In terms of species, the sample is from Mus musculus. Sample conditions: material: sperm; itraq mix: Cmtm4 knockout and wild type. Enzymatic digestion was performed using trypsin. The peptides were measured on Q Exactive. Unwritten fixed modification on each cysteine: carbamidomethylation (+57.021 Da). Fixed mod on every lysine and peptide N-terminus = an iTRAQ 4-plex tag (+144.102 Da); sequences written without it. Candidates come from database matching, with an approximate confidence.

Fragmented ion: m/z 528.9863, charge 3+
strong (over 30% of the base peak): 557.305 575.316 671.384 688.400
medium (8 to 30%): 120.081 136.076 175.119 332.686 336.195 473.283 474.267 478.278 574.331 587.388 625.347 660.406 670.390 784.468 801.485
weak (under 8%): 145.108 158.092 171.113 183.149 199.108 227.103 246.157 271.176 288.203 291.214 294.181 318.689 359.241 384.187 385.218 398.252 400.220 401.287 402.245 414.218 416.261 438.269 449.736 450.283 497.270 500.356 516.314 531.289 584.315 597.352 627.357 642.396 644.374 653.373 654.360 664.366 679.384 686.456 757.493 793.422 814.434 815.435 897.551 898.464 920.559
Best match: TLDTLLLPTANIR
How sure: 99%
Mods: only the fixed ones
Chemical formula: C68[13C]3H125N18[15N]O21
Theoretical neutral mass: 1583.9368 Da
Precursor error: +0.1 ppm
Explained intensity: 67%
Bond coverage: 12 of 12
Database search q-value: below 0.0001
Taxon: Mus musculus
Precursor neutral mass: 1583.937 Da
Peak assignments: {"cleaved tag": 145.108, "y1-NH3+": 158.092, "internal PT-CO": 171.113, "y1+": 175.119, "internal PT": 199.108, "b1+": 246.157, "y2-NH3+": 271.176, "y2+": 288.203, "y6++": 336.195, "b2+": 359.241, "internal PTAN": 384.187, "y3-NH3+": 385.218, "internal TANI": 400.220, "y3+": 402.245, "y4+": 473.283, "b3+": 474.267, "internal PTANI": 497.270, "b4-H2O+": 557.305, "y5+": 574.331, "b4+": 575.316, "y6-H2O+": 653.373, "y6-NH3+": 654.360, "a5+": 660.406, "y6+": 671.384, "b5+": 688.400, "y7+": 784.468, "b6+": 801.485, "y8+": 897.551}